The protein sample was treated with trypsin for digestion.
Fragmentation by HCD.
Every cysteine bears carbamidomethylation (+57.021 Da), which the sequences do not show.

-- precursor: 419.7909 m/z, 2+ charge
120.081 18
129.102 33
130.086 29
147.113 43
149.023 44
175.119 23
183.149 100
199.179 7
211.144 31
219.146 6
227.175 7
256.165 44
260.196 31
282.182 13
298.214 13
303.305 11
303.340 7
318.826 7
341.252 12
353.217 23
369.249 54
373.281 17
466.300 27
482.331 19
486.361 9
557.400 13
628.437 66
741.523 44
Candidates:
#1 PIAAILIK: 50%
#2 PLAAILIK: 50%
Leucine and isoleucine cannot be told apart here.
Observed mass: 837.567 Da
Peak assignments under the best match: y1 = 147.113; y2 = 260.196; y3 = 373.281; y4 = 486.361; y5 = 557.400; y6 = 628.437; y7 = 741.523; b2 = 211.144; b3 = 282.182; b4 = 353.217; b5 = 466.300; y1-H2O = 129.102; y1-NH3 = 130.086; a2 = 183.149; internal IL-CO = 199.179; internal IL = 227.175; internal IAA = 256.165; internal AIL = 298.214; internal IAAI = 369.249